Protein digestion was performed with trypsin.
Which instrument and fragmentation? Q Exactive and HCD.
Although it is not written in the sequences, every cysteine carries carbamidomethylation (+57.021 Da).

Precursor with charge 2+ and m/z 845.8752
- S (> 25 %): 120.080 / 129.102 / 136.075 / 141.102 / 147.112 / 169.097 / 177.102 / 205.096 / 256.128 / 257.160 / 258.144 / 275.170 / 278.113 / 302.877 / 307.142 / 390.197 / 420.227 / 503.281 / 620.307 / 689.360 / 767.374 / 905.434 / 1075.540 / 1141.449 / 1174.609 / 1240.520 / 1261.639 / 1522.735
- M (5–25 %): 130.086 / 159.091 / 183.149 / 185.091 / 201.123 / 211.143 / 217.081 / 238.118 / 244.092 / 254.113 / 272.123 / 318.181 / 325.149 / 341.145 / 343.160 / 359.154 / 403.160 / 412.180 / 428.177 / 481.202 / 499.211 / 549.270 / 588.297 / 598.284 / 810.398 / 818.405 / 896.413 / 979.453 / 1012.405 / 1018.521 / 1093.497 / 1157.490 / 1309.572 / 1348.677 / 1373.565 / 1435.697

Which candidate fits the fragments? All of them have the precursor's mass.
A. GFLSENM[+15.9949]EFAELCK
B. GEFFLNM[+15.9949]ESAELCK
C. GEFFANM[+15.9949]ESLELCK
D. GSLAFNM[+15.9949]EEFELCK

Choose A, GFLSENM[+15.9949]EFAELCK.

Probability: 99%
Fragment annotation:
m/z 147.112: y1
m/z 307.142: y2
m/z 420.227: y3
m/z 549.270: y4
m/z 620.307: y5
m/z 767.374: y6
m/z 896.413: y7
m/z 1157.490: y9
m/z 1373.565: y11
m/z 205.096: b2
m/z 318.181: b3
m/z 129.102: y1-18
m/z 130.086: y1-17
m/z 979.453: y8-64
m/z 1093.497: y9-64
m/z 1309.572: y11-64
m/z 177.102: a2
m/z 403.160: internal-ELC
m/z 120.080: immonium F